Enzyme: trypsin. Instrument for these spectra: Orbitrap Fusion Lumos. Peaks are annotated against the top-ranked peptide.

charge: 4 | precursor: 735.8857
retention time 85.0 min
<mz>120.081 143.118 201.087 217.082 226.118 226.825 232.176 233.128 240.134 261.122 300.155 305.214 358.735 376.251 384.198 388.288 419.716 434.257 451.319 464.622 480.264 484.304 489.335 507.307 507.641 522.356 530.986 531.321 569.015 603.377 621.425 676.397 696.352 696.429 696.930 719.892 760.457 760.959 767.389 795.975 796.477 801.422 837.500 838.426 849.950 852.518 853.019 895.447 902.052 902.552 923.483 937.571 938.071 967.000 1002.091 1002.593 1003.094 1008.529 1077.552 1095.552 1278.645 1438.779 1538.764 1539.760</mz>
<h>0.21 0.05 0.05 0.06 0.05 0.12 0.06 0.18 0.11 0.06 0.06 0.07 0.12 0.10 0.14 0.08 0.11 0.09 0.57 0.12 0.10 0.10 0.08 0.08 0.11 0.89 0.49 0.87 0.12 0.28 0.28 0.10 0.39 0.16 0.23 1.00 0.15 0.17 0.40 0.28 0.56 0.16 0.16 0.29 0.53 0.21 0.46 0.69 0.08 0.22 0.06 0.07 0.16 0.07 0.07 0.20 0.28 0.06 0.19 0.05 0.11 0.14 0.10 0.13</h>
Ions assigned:
484.304	y5++
1438.779	y9+
719.892	y9++
480.264	y9+++
801.422	y10++
849.950	y11++
923.483	y12++
967.000	y13++
434.257	b1+
696.352	b3+
767.389	b4+
838.426	b5+
895.447	b6+
1008.529	b7+
1077.552	b8-H2O+
120.081	immonium F
305.214	whole tag
Call: [+304.2071]-EFDAAGISFPYPQMDVNFK[+304.2071]R (0.99)
PTMs: a TMTpro tag on the N-terminus and a TMTpro tag on K19 | Explained intensity: 33% | Cleavages seen: 11 of 19 | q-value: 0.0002 | Observed mass: 2939.514 Da | Stretches of unproven order: F2-D3, P12-D15, V16-R20